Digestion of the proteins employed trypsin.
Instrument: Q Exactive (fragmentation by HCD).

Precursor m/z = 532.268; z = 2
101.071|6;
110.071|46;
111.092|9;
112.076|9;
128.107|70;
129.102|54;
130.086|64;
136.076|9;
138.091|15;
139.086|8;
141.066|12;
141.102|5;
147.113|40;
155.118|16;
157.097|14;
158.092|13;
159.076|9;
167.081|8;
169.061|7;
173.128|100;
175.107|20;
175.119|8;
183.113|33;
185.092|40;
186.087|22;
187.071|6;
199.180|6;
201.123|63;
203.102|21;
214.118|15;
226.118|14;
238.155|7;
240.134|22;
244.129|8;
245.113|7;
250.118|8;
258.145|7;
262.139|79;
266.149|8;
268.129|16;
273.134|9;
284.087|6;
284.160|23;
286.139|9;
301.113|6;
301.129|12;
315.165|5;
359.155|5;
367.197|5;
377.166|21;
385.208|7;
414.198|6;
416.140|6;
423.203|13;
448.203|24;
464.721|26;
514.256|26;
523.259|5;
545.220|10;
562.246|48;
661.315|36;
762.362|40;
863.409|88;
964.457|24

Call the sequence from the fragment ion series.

Neutral precursor mass: 1062.521 Da, from m/z 532.268 at charge 2+.

Here is the y series, read from the C-terminus and starting from water plus a proton (19.018):
y1 147.113: +128.095 = K
y2 262.139: +115.026 = D
y3 377.166: +115.027 = D
y4 448.203: +71.037 = A
y5 562.246: +114.043 = N
y6 661.315: +99.069 = V
y7 762.362: +101.047 = T
y8 863.409: +101.047 = T
y9 964.457: +101.048 = T
Remaining mass between the last y ion and MH+: 99.07 = V

VTTTVNADDK matches; calculated mass 1062.519 Da.

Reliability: 0.99
Peaks accounted for: 173.13: a2 | 863.41: y8 | 262.14: y2 | 130.09: y1-NH3 | 201.12: b2 | 129.10: y1-H2O | 562.25: y5 | 147.11: y1 | 185.09: int(TT-H2O) | 762.36: y7 | 661.32: y6 | 183.11: b2-H2O | 448.20: y4 | 964.46: y9 | 284.16: b3-H2O | 186.09: int(NA) | 377.17: y3 | 203.10: int(TT) | 175.11: int(TT-CO) | 214.12: int(VN) | 423.20: y8-H2O^2 | 158.09: int(NA-CO) | 545.22: y5-NH3 | 159.08: int(AD-CO) | 244.13: y2-H2O | 385.21: b4-H2O | 245.11: y2-NH3 | 416.14: int(NADD) | 187.07: int(AD) | 301.11: int(NAD) | 315.17: int(TVN) | 523.26: precursor-H2O^2 | 359.16: y3-H2O